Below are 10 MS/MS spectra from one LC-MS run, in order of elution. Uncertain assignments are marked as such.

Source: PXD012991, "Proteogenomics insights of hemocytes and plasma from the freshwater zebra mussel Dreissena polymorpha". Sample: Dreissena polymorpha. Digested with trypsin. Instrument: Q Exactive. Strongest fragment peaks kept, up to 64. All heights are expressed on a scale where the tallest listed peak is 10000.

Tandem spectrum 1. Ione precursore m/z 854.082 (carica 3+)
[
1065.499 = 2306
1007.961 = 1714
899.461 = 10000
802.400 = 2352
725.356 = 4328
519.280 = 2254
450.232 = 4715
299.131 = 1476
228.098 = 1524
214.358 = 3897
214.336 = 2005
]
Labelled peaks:
| m/z | ion |
|---|---|
| 899.461 | y8 |
| 450.232 | y8^2+ |
| 802.400 | y7 |
| 1065.499 | y19^2+ |
| 519.280 | y4 |
| 228.098 | b3-H2O |
| 299.131 | b4-H2O |
ID: ASSAIVQNSTQKNDSEPPADKSER at M+1
Confidence in the match: low, 60%

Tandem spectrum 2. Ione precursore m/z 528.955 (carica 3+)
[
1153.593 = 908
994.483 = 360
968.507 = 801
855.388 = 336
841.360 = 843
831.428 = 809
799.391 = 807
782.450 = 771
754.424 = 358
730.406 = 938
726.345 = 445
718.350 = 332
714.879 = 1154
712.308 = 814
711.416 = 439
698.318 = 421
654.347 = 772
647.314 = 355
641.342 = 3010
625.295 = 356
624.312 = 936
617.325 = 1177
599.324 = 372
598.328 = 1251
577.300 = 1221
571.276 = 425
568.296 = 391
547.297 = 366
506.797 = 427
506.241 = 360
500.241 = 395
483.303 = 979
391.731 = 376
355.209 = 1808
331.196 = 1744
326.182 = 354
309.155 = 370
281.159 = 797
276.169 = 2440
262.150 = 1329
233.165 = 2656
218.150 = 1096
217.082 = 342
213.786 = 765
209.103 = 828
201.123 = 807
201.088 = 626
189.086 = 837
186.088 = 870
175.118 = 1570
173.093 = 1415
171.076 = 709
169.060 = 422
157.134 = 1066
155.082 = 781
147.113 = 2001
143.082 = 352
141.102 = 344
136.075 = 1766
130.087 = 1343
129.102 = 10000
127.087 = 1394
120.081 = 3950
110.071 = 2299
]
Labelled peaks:
| m/z | ion |
|---|---|
| 129.102 | y1-H2O |
| 147.113 | y1 |
| 130.087 | y1-NH3 |
| 617.325 | y6 |
| 218.150 | y2 |
| 201.123 | y2-NH3 |
| 782.450 | b7 |
| 711.416 | b6 |
| 391.731 | b7^2+ |
ID: QQNIVKAQGEAQAAK at M+1
Confidence in the match: low, 60%

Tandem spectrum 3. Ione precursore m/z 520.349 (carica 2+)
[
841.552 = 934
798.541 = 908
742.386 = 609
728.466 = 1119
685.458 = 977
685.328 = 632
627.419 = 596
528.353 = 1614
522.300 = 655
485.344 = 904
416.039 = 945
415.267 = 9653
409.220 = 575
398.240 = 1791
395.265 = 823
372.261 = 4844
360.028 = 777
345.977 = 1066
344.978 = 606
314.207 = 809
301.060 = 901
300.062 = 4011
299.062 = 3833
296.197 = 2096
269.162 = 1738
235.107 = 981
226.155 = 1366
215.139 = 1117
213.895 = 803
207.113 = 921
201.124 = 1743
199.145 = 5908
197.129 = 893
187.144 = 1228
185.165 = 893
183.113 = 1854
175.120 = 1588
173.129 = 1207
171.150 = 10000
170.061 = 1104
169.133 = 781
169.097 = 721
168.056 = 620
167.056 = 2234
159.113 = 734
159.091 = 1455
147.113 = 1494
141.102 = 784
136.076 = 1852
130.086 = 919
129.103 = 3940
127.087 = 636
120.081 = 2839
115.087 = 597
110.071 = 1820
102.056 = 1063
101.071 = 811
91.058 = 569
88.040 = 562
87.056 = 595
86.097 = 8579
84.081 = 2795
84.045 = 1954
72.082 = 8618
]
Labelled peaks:
| m/z | ion |
|---|---|
| 171.150 | a2 |
| 415.267 | y3 |
| 72.082 | immonium V |
| 86.097 | immonium L/I |
| 199.145 | b2 |
| 129.103 | y1-H2O |
| 84.081 | immonium K-NH3 |
| 296.197 | internal-VLT-H2O |
| 183.113 | internal-TV-H2O |
| 398.240 | y3-NH3 |
| 201.124 | internal-TV |
| 269.162 | internal-PK[Carbamyl] |
| 528.353 | y4 |
| 147.113 | y1 |
| 187.144 | internal-LT-CO |
| 173.129 | internal-TV-CO |
| 728.466 | y6 |
| 215.139 | internal-LT |
| 841.552 | y7 |
| 130.086 | y1-NH3 |
| 197.129 | internal-LT-H2O |
| 395.265 | b4-H2O |
| 314.207 | internal-VLT |
| 627.419 | y5 |
ID: VVLTVIPK[Carbamyl]K
Confidence in the match: fairly high, 90%

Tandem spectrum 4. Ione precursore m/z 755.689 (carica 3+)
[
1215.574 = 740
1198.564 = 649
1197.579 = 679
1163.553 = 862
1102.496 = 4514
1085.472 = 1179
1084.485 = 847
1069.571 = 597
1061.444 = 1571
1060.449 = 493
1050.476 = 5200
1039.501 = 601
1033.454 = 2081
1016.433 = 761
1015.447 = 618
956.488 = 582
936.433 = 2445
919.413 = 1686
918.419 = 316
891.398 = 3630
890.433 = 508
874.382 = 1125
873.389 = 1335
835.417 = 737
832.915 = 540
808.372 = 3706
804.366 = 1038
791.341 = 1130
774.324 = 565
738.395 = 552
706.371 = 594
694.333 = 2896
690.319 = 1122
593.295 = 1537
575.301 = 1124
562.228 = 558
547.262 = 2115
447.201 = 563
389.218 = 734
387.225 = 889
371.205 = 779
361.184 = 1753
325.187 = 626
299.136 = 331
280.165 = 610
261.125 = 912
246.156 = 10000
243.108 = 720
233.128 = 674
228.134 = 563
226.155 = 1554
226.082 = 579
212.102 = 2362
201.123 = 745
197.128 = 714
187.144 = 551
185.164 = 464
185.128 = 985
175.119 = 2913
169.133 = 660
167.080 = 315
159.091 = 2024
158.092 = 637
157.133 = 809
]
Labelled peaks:
| m/z | ion |
|---|---|
| 246.156 | y2 |
| 1050.476 | y8 |
| 1102.496 | b9 |
| 808.372 | y6 |
| 891.398 | b7 |
| 175.119 | y1 |
| 694.333 | y5 |
| 936.433 | y7 |
| 212.102 | internal-PN |
| 547.262 | y4 |
| 1033.454 | y8-NH3 |
| 159.091 | immonium W |
| 361.184 | y3 |
| 919.413 | y7-NH3 |
| 226.155 | b2 |
| 873.389 | b7-H2O |
| 1085.472 | b9-NH3 |
| 791.341 | y6-NH3 |
| 874.382 | b7-NH3 |
| 575.301 | b4 |
| 690.319 | b5 |
| 804.366 | b6 |
| 261.125 | internal-PY |
| 1163.553 | y9 |
| 1084.485 | b9-H2O |
| 371.205 | b3-H2O |
| 1215.574 | b10 |
| 389.218 | b3 |
| 243.108 | internal-NQ |
| 1197.579 | b10-H2O |
| 233.128 | internal-PY-CO |
| 1198.564 | b10-NH3 |
| 158.092 | y1-NH3 |
| 325.187 | internal-PNI |
| 447.201 | internal-PYW |
| 228.134 | internal-NI |
| 562.228 | internal-PYWN[Deamidated] |
| 299.136 | internal-NSP |
| 918.419 | y7-H2O |
ID: KPYWN[Deamidated]NSPNINQNFWDAR
Confidence in the match: fairly high, 85%
Alternatives: KPYWNN[Deamidated]SPNINQNFWDAR (very low, 10%)
These differ only in where the modification sits.

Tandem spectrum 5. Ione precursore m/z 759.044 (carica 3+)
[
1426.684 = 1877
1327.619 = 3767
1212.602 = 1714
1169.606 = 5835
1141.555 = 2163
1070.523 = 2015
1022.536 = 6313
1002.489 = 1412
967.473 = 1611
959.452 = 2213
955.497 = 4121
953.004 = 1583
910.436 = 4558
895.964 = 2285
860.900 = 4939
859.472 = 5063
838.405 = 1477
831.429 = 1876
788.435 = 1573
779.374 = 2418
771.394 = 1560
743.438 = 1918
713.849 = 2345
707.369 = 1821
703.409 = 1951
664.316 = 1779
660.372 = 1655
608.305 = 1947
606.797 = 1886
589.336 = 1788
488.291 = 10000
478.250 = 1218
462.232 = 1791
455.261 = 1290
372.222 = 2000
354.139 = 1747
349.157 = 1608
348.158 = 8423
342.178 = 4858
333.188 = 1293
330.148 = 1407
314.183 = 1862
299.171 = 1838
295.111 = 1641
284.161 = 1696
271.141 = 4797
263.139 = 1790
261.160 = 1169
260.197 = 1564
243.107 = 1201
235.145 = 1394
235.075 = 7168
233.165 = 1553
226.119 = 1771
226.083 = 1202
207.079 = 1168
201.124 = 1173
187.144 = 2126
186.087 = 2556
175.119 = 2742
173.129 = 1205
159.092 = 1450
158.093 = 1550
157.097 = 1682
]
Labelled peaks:
| m/z | ion |
|---|---|
| 860.900 | y15^2+ |
| 342.178 | b4 |
| 271.141 | b3 |
| 910.436 | y16^2+ |
| 955.497 | y8 |
| 1327.619 | y12 |
| 175.119 | y1 |
| 779.374 | y14^2+ |
| 713.849 | y13^2+ |
| 1141.555 | y10 |
| 1070.523 | y9 |
| 703.409 | y6 |
| 606.797 | y11^2+ |
| 1426.684 | y13 |
| 314.183 | a4 |
| 299.171 | internal-NAI |
| 462.232 | y4 |
| 664.316 | y12^2+ |
| 1212.602 | y11 |
| 157.097 | b2 |
| 158.093 | y1-NH3 |
| 1002.489 | y18^2+ |
| 333.188 | y3 |
| 455.261 | b5 |
| 478.250 | y8^2+ |
ID: GVNAIVYMVDAADHDKIEASR at M+1
Confidence in the match: high, 99%

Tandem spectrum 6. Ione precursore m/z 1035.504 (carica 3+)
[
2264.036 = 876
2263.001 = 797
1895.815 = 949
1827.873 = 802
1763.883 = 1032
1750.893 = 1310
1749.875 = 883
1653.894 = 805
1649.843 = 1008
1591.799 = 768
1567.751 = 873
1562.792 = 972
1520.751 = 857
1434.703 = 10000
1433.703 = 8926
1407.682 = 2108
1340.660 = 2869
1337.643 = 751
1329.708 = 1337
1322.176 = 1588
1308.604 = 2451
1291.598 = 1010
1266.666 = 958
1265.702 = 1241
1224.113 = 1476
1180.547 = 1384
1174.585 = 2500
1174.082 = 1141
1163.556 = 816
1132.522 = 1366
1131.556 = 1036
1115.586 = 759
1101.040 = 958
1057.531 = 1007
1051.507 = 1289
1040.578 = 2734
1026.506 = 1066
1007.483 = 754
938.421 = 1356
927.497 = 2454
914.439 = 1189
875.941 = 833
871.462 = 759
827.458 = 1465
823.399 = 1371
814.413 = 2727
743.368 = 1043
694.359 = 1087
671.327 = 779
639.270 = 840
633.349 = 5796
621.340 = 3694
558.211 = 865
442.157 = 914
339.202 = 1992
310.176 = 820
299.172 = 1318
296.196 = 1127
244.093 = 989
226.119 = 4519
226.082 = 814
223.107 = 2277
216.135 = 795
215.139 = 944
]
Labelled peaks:
| m/z | ion |
|---|---|
| 621.340 | y5 |
| 1340.660 | y12 |
| 299.172 | b3 |
| 914.439 | y17^2+ |
| 1763.883 | y17-CH4SO |
| 1057.531 | y9 |
| 1567.751 | y15-CH4SO |
| 1827.873 | y17 |
| 871.462 | y7 |
| 1007.483 | y19^2+ |
ID: GQLFAFNPITGEPVSGM[Oxidation]PGEGEHLPYSVR at M+2
Confidence in the match: low, 55%
Alternatives: GQLFAFN[Deamidated]PITGEPVSGM[Oxidation]PGEGEHLPYSVR at M+1 (very low, 25%)
The extra dalton could be deamidation or an isotope peak.

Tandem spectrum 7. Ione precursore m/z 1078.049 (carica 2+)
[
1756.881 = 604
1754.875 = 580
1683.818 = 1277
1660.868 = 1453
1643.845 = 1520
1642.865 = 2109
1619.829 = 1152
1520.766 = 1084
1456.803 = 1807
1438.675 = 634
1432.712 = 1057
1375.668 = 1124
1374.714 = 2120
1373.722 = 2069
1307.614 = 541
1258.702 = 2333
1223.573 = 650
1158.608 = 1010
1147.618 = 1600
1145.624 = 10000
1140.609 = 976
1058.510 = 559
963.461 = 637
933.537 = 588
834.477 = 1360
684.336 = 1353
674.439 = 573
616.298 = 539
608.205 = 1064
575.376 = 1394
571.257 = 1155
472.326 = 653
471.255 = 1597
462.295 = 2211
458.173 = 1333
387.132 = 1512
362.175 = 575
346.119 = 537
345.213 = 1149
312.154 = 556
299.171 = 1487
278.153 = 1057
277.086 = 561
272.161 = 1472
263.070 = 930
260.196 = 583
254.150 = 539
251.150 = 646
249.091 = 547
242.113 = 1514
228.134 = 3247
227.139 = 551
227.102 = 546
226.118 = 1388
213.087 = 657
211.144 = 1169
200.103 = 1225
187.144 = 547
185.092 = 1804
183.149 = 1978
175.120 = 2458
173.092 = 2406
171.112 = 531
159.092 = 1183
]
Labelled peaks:
| m/z | ion |
|---|---|
| 1145.624 | y10 |
| 173.092 | b2 |
| 1258.702 | y11 |
| 462.295 | y4 |
| 1374.714 | y12 iso1 |
| 1373.722 | y12 |
| 471.255 | b5 |
| 299.171 | internal-AVQ |
| 272.161 | b3 |
| 575.376 | y5 |
| 834.477 | y7 |
| 684.336 | internal-PDVC[Carbamidomethyl]VI |
| 1683.818 | y14 |
| 571.257 | internal-PDVC[Carbamidomethyl]V |
| 1619.829 | y14-CH4SO |
| 1520.766 | y13 |
| 933.537 | y8 |
| 260.196 | y2 |
| 1754.875 | y15 |
| 674.439 | y6 |
| 312.154 | internal-PDV |
| 254.150 | b3-H2O |
| 616.298 | b6-H2O |
ID: TAVQAYM[Oxidation]DLPDVC[Carbamidomethyl]VITTLK at M+1
Confidence in the match: high, 99%

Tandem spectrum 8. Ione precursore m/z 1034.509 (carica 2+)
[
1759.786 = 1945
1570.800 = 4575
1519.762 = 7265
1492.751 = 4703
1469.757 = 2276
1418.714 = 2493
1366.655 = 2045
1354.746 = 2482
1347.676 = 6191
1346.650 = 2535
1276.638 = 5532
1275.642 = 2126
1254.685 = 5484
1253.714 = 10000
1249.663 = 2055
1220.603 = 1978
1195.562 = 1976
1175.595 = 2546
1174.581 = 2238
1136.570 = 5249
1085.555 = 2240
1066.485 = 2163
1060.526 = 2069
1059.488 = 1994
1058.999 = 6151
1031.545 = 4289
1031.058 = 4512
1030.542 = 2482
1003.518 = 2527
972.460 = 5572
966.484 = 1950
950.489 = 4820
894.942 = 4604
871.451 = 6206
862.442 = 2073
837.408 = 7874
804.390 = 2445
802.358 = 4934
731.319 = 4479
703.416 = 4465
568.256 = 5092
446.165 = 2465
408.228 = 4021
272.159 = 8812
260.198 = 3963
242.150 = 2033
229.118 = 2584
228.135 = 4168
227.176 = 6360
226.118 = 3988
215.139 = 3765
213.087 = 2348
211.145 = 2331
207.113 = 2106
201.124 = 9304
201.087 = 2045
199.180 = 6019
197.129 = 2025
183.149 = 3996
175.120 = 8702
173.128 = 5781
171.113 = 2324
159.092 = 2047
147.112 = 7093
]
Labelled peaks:
| m/z | ion |
|---|---|
| 147.112 | y1 |
| 227.176 | b2 |
| 199.180 | a2 |
| 972.460 | y8 |
| 568.256 | y4 |
| 802.358 | y6 |
| 731.319 | y5 |
| 408.228 | y3 |
| 1085.555 | y9 |
ID: LLAETYYQ[Deamidated]LGLAYC[Carbamidomethyl]FNK
Confidence in the match: medium, 80%
Alternatives: LLAETYYQLGLAYC[Carbamidomethyl]FNK at M+1 (very low, 10%)
The extra dalton could be deamidation or an isotope peak.

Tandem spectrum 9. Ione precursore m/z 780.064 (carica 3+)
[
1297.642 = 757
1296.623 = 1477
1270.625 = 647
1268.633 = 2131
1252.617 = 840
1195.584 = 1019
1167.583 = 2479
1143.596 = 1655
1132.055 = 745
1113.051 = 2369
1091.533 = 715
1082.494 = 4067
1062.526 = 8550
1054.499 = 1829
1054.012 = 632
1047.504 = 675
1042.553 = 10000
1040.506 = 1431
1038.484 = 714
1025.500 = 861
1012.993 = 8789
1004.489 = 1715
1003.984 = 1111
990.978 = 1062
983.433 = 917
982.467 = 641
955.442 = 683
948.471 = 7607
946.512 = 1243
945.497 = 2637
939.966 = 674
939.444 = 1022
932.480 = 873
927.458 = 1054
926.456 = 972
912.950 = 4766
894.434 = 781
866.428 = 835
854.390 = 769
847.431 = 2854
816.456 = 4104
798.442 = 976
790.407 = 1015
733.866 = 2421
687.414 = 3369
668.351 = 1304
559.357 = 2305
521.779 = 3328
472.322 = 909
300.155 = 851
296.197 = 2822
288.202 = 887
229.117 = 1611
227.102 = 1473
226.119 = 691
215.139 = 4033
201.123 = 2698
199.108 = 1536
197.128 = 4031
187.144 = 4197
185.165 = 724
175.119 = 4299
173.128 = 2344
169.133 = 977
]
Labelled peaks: -
ID: no reliable match

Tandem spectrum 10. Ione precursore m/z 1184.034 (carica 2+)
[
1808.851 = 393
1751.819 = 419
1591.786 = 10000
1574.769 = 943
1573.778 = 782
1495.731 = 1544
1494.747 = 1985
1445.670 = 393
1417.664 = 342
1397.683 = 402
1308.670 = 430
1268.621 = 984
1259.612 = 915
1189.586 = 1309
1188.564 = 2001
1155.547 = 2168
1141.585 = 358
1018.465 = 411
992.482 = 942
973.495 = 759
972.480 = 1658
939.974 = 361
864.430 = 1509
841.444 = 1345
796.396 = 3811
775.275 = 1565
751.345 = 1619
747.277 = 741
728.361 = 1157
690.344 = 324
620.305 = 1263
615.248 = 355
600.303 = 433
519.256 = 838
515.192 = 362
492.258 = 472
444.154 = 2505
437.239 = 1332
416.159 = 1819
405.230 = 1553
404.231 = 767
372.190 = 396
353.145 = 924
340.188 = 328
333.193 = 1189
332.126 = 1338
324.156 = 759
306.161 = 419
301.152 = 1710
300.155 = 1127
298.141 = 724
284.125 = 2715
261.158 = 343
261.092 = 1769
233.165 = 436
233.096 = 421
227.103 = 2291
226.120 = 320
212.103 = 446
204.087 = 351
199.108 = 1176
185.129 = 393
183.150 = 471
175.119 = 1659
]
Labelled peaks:
| m/z | ion |
|---|---|
| 1591.786 | y13 |
| 796.396 | y13^2+ |
| 284.125 | internal-PEG |
| 444.154 | internal-PEGC[Carbamidomethyl] |
| 227.103 | internal-PE |
| 1155.547 | y9 |
| 1494.747 | y12 |
| 261.092 | b2 |
| 751.345 | y6 |
| 775.275 | b7 |
| 864.430 | y7 |
| 332.126 | b3 |
| 437.239 | internal-PPEI |
| 620.305 | y5 |
| 333.193 | y2 |
| 199.108 | internal-PE-CO |
| 728.361 | internal-PPEIYQ |
| 1268.621 | y10 |
| 1574.769 | y13-NH3 |
| 992.482 | y8 |
| 519.256 | y4 |
| 1573.778 | y13-H2O |
| 404.231 | y3 |
| 324.156 | internal-PPE |
| 747.277 | a7 |
| 298.141 | internal-EAP |
| 600.303 | internal-PPEIY |
| 233.096 | a2 |
| 1751.819 | y14 |
| 1397.683 | y11 |
| 1808.851 | y15 |
| 615.248 | b6 |
| 340.188 | internal-PEI |
| 690.344 | y11-H2O^2+ |
ID: MEAPEGC[Carbamidomethyl]PPEIYQIMTDAWK at M+1
Confidence in the match: high, 99%